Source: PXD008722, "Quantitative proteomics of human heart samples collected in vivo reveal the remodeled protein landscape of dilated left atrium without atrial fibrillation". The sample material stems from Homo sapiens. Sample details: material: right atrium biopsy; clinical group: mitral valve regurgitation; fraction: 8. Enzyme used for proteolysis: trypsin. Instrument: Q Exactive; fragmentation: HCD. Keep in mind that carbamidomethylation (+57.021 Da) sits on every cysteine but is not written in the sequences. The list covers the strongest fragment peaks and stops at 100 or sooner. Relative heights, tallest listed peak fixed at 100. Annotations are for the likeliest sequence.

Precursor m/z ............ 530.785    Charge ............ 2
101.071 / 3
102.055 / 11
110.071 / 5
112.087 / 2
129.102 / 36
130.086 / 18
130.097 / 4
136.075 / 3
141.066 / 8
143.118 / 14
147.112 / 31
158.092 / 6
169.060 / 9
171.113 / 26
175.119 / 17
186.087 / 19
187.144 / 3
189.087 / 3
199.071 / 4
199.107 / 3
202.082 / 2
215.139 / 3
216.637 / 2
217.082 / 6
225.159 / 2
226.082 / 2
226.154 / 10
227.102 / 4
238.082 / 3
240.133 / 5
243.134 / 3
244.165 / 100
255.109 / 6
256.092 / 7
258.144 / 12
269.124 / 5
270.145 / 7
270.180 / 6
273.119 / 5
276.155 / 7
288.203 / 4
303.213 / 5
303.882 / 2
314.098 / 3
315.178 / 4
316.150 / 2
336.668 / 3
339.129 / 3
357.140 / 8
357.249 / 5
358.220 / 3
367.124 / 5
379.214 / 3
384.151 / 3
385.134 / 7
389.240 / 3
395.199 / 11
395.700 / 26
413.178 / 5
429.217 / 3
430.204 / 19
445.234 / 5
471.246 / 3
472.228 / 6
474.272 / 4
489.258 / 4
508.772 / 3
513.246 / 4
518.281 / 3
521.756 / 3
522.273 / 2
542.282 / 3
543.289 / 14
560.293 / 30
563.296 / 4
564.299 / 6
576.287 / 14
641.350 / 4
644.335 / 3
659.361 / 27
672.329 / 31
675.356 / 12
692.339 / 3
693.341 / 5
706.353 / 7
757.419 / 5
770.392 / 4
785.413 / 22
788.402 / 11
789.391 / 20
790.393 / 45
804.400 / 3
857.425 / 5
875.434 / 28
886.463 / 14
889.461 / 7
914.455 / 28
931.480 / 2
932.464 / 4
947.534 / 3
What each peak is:
ion	m/z
E immonium	102.055
R-NH3 immonium	112.087
y1-H2O	129.102
y1-NH3	130.086
b2-H2O	141.066
y1	147.112
y2-H2O	258.144
y2	276.155
b3	315.178
b6^2	336.668
y3	389.240
y4	518.281
precursor-NH3^2	522.273
b5	543.289
a6	644.335
b6	672.329
a7	757.419
b7	785.413
a8	886.463
b8	914.455
Candidate sequences:
1. TGRLDELEK, 95%
Modifications: none
Elemental formula: C44H77N13O17
Theoretical neutral mass: 1059.5560 Da
Matched intensity: 27%
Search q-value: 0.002
Organism: Homo sapiens